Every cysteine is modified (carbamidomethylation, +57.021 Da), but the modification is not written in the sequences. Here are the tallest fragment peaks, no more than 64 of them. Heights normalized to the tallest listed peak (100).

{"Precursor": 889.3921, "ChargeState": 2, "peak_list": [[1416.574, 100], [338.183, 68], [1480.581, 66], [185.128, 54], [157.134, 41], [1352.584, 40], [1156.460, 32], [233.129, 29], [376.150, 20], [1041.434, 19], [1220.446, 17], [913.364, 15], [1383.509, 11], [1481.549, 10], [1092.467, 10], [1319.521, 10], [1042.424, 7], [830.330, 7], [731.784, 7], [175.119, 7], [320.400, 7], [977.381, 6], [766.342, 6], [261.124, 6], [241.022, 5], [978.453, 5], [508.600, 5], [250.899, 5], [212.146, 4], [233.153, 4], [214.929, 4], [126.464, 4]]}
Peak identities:
1416.574 → y11-CH4SO
338.183 → y2
1480.581 → y11
185.128 → b2
157.134 → a2
1156.460 → y9-CH4SO
233.129 → internal-PY-CO
376.150 → internal-PYD
1041.434 → y8-CH4SO
1220.446 → y9
1383.509 → y10
1319.521 → y10-CH4SO
830.330 → y6
731.784 → y11-H2O++
175.119 → y1
977.381 → y7
261.124 → internal-PY
Candidate: ALLPYDQM(ox)TM(ox)EDYR (prob. 99%)
Theoretical neutral mass: 1776.7699 Da; Bond coverage: 8 of 13; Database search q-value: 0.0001; Protein: ATP synthase subunit d, mitochondrial (LOC113498054, A0A7E5W0A6); Location: 123-136; Species: Trichoplusia ni; Order not shown by the fragments: A1-L2, D6-Q7, T9-D12

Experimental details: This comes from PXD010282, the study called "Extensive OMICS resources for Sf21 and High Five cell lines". The study's record names Spodoptera frugiperda and Trichoplusia ni. The sample: strain: High Five; material: cells; extract: tryptic peptides, high pH reversed-phase prefractionated; method: MaxQuant Andromeda peak list, HCD FTMS. Cleavage enzyme: trypsin. Fragments with a clear isotope pattern were recalculated as singly charged ions.